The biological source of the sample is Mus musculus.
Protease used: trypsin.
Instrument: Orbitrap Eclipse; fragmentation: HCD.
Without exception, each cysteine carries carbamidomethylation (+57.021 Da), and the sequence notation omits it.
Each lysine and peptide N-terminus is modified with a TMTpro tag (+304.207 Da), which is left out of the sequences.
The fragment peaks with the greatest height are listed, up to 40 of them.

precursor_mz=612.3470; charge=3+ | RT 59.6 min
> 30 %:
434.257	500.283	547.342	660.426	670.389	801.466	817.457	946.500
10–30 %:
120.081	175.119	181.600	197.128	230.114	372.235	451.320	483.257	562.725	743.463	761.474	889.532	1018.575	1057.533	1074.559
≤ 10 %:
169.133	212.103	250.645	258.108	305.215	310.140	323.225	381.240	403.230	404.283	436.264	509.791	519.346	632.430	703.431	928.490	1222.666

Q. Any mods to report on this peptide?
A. No modifications to list.

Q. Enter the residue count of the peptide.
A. 13 residues long.

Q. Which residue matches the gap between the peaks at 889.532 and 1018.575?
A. The separation is 129.043, consistent with glutamate (E) at residue mass 129.043.

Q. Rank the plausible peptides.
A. ELLTQEFGIPVER [0.99]

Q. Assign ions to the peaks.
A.
175.119,y1+
403.230,y3+
500.283,y4+
250.645,y4++
670.389,y6+
817.457,y7+
946.500,y8+
1074.559,y9+
434.257,b1+
547.342,b2+
660.426,b3+
761.474,b4+
889.532,b5+
1018.575,b6+
1222.666,b8+
483.257,y4-NH3+
928.490,y8-H2O+
1057.533,y9-NH3+
743.463,b4-H2O+
519.346,a2+
632.430,a3+
169.133,internal PV-CO
197.128,internal PV
212.103,internal TQ-H2O
230.114,internal TQ
258.108,internal QE
120.081,immonium F
305.215,intact tag

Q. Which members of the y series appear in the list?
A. y1, y3, y4, y6, y7, y8 and y9.

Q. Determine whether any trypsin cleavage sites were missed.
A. Zero missed sites.

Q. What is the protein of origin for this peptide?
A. Alanine--tRNA ligase, cytoplasmic (Aars1, Q8BGQ7), residues 120 to 132.

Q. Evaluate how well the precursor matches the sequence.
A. We calculate m/z 612.3460, so the error is +1.7 ppm.